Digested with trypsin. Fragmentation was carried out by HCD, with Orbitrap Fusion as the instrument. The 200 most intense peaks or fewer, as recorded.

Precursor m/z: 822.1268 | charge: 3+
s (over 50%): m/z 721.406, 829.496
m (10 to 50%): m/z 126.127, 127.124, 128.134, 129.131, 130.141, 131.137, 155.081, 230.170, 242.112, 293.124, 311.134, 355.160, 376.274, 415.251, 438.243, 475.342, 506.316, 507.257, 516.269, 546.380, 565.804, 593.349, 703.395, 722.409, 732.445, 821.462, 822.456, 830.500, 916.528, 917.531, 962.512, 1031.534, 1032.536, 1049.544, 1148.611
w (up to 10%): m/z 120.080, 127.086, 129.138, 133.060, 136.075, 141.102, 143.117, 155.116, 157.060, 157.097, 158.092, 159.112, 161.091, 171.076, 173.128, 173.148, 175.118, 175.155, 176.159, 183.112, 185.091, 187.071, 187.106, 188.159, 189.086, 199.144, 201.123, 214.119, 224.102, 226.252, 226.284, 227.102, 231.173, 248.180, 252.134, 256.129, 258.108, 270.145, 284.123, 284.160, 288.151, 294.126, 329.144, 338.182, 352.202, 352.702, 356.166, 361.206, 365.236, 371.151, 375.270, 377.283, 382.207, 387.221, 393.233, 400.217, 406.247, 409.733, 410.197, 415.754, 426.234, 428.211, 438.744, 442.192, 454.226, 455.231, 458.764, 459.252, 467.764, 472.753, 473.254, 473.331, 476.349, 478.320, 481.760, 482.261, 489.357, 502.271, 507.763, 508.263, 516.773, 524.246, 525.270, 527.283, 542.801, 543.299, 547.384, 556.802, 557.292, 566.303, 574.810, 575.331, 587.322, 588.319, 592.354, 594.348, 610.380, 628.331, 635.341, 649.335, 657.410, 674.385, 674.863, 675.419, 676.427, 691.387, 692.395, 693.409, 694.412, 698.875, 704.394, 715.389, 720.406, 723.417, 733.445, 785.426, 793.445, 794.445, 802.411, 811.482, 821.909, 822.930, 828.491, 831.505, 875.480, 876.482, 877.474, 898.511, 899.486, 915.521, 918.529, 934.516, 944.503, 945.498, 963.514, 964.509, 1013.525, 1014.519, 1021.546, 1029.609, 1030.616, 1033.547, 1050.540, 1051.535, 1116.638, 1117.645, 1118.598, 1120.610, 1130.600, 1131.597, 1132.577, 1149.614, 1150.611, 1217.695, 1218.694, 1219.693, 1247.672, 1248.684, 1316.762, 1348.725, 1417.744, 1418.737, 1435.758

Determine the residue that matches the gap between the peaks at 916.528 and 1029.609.
The observed gap, 113.081, agrees with the residue mass of leucine or isoleucine (L/I), 113.084.

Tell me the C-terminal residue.
Lysine (K)

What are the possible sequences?
[+229.1629]-YISQPGSSVVTSLSPGEAVK[+229.1629], probability 99%

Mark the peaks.
tag reporter 126.127; internal-PG-CO 127.086; tag reporter 127.124; tag reporter 128.134; tag reporter 129.131; tag reporter 129.138; tag reporter 130.141; tag reporter 131.137; immonium Y 136.075; internal-PG 155.081; internal-SP-CO 157.097; internal-SV-CO 159.112; internal-TS-CO 161.091; internal-TS-H2O 171.076; internal-IS-CO 173.128; internal-IS-H2O 183.112; internal-SP 185.091; internal-GE 187.071; internal-SV 187.106; internal-TS 189.086; internal-VV 199.144; internal-IS 201.123; internal-PGS-H2O 224.102; tag ion 230.170; tag ion isotope 231.173; internal-PGS 242.112; internal-GEA 258.108; internal-PGE 284.123; internal-PGSS 329.144; internal-PGEA 355.160; internal-PGEA isotope 356.166; a_1 365.236; y_1 376.274; internal-SVVT 387.221; b_1 393.233; y_6-H2O^2 406.247; y_6^2 415.251; y_6^2 isotope 415.754; internal-ISQP 426.234; internal-PGSSV 428.211; internal-PGEAV 454.226; y_7^2 458.764; y_2 475.342; y_2 isotope 476.349; a_2 478.320; b_2 506.316; internal-PGSSVV 527.283; y_3 546.380; y_3 isotope 547.384; b_3 593.349; b_3 isotope 594.348; y_4-H2O 657.410; y_4 675.419; y_4 isotope 676.427; y_19^3 691.387; a_4 693.409; a_4 isotope 694.412; b_4-H2O 703.395; b_4-H2O isotope 704.394; b_4 721.406; b_4 isotope 722.409; b_4 2nd isotope 723.417; y_5 732.445; y_5 isotope 733.445; y_6-H2O 811.482; y_6 829.496; y_6 isotope 830.500; y_6 2nd isotope 831.505; b_6 875.480; b_6 isotope 876.482; y_7-H2O 898.511; y_7 916.528; y_7 isotope 917.531; y_7 2nd isotope 918.529; a_7 934.516; b_7-H2O 944.503; b_7-H2O isotope 945.498; b_7 962.512; b_7 isotope 963.514; b_7 2nd isotope 964.509; a_8 1021.546; y_8 1029.609; y_8 isotope 1030.616; b_8-H2O 1031.534; b_8-H2O isotope 1032.536; b_8-H2O 2nd isotope 1033.547; b_8 1049.544; b_8 isotope 1050.540; b_8 2nd isotope 1051.535; y_9 1116.638; y_9 isotope 1117.645; a_9 1120.610; b_9-H2O 1130.600; b_9-H2O isotope 1131.597; b_9 1148.611; b_9 isotope 1149.614; b_9 2nd isotope 1150.611; y_10 1217.695; y_10 isotope 1218.694; y_10 2nd isotope 1219.693; b_10 1247.672; b_10 isotope 1248.684; y_11 1316.762; b_11 1348.725; b_12-H2O 1417.744; b_12-H2O isotope 1418.737; b_12 1435.758